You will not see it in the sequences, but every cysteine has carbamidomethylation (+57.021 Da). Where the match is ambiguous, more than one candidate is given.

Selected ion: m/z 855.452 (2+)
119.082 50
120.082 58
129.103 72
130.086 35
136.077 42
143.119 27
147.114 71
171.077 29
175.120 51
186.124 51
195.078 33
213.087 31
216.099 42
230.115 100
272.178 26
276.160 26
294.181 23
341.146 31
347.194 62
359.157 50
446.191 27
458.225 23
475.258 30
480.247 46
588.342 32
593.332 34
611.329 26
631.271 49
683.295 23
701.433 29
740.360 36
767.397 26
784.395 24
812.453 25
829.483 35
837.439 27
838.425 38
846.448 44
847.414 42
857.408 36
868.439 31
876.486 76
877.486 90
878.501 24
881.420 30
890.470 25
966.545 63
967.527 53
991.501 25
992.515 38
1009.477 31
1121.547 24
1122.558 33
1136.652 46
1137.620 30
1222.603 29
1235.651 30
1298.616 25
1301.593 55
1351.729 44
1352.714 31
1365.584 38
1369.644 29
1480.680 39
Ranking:
1) [+42.0106]-TSQSQGIHQLLQAEK (confidence 99%)
Molecular formula: C72H120N22O26; Intensity explained: 38%; Bonds covered: 12 of 14; From protein: V-type proton ATPase subunit G 3 (ATP6V1G3, Q96LB4); Protein positions: 2-16; Species: Homo sapiens; Stretches of unproven order: T1-Q3
Labelled peaks: 129.103 y1-H2O, 130.086 y1-NH3, 147.114 y1, 213.087 b2-H2O, 276.160 y2, 341.146 b3-H2O, 347.194 y3, 359.157 b3, 446.191 b4, 458.225 y4-NH3, 475.258 y4, 588.342 y5, 631.271 b6, 701.433 y6, 812.453 y7-NH3, 829.483 y7, 846.448 precursor-H2O²⁺, 881.420 b8, 966.545 y8, 1009.477 b9, 1122.558 b10, 1136.652 y10, 1235.651 b11, 1351.729 y12

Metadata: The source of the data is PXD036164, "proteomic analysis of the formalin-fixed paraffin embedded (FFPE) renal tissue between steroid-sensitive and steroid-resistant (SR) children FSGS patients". The sample originates from Homo sapiens. Cleaved with trypsin. Measured on Q Exactive HF (HCD).